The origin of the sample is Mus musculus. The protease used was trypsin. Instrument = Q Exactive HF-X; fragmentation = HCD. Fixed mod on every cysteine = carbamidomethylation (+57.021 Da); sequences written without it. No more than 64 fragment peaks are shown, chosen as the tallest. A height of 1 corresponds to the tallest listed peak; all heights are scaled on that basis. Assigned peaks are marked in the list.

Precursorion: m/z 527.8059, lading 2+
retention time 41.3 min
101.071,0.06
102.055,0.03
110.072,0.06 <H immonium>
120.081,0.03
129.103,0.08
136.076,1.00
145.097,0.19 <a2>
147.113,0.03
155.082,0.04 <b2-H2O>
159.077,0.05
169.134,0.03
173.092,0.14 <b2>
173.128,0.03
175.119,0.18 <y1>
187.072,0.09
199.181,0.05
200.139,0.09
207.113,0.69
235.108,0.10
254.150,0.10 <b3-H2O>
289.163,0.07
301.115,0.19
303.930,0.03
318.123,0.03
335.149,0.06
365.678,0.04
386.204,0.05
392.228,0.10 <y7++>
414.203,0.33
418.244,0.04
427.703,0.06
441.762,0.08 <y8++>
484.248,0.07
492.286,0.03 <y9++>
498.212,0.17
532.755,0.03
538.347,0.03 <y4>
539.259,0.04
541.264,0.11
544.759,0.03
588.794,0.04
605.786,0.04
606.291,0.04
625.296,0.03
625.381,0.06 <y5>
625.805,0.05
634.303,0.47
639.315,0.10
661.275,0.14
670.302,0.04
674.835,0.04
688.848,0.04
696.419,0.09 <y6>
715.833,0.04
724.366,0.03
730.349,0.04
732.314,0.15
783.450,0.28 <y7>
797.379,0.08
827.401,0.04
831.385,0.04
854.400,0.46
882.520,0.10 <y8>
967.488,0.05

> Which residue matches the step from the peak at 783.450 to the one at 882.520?
The spacing comes out at 99.070. That corresponds to valine (V), residue mass 99.068.

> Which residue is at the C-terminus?
It is arginine (R).

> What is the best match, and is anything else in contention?
ATVSASHIIR
Match confidence: confident, 99%
Other possibilities: none
Probable second peptide in the scan: TAQEHDKRDPVVAYYCR (4+, m/z 527.76): y2 335.149, y3 498.212, y4 661.275, y5 732.314, y6 831.385